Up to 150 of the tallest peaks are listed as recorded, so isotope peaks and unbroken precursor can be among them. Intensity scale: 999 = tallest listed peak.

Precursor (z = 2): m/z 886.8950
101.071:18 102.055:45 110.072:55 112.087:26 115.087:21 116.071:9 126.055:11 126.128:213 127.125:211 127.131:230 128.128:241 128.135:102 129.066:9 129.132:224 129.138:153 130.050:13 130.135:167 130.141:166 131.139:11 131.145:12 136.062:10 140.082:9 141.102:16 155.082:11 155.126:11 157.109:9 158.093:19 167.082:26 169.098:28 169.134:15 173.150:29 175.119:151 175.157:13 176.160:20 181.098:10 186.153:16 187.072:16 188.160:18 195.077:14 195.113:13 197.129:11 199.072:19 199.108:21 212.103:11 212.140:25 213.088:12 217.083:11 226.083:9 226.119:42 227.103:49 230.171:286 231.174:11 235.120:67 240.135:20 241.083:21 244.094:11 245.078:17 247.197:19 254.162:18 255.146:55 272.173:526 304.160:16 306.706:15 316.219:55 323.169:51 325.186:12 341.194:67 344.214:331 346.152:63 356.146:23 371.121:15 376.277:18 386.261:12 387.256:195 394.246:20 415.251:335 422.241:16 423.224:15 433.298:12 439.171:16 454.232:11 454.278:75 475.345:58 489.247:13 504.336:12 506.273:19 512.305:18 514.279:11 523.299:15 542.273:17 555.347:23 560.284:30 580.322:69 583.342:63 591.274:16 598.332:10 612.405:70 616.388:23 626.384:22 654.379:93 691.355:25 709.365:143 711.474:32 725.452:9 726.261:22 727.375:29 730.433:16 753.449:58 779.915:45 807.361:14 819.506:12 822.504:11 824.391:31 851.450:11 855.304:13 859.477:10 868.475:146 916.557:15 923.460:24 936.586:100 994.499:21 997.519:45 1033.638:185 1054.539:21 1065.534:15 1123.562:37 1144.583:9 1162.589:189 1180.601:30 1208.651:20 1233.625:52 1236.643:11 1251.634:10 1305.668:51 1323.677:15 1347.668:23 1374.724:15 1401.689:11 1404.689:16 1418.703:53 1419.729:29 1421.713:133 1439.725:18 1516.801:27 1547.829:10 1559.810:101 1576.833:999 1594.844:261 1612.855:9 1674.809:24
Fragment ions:
immonium E 102.055
immonium R-NH3 112.087
reporter 126.128
reporter 127.125
reporter 127.131
reporter 128.128
reporter 128.135
reporter 129.132
reporter 129.138
reporter 130.135
reporter 130.141
reporter 131.139
reporter 131.145
y1-H2O 157.109
y1-NH3 158.093
y1 175.119
intact tag 230.171
intact tag iso1 231.174
APA internal 240.135
y2-H2O 254.162
y2-NH3 255.146
y2 272.173
a1 316.219
y3-H3PO4 341.194
b1 344.214
a2 387.256
b2 415.251
y3 439.171
PAAVD internal 454.232
y4-H3PO4 454.278
b3 512.305
a4 555.347
b4 583.342
a5 626.384
b5 654.379
a6 725.452
b6 753.449
b7-NH3 851.450
b7 868.475
b8 997.519
b9 1054.539
b10-H3PO4 1123.562
b11-H3PO4 1236.643
Interpretation: [TMT6plex]-NAPAAVDEGS[Phospho]IS[Phospho]PR
Match confidence: 99%
Modified residues: a TMT 6/10/11-plex tag on the N-terminus, phosphorylation on S10 and phosphorylation on S12 | Molecular formula: C65[13C]4H116N19[15N]O30P2 | Calculated monoisotopic mass: 1771.7746 Da | Matched intensity: 51% | Backbone bonds with an ion: 12 of 13 | Neutral mass: 1771.775 Da

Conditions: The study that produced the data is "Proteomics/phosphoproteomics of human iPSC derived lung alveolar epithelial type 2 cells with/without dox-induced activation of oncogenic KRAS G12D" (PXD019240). This one is from Homo sapiens. Conditions of this sample: strain: iPSC line with NKX2-1 GFP and SFTPC tdTomato reporters; material: iPSC-derived alveolar epithelial type 2 cells; genotype: doxycycline-inducible KRAS G12D in AAVS1; extract: phosphopeptide enrichment; tmt mix: doxycycline vs vehicle. Digestion enzyme: trypsin. The mass spectrometer was Q Exactive HF-X. Fragment peaks have been charge-reduced to 1+ wherever their charge could be determined.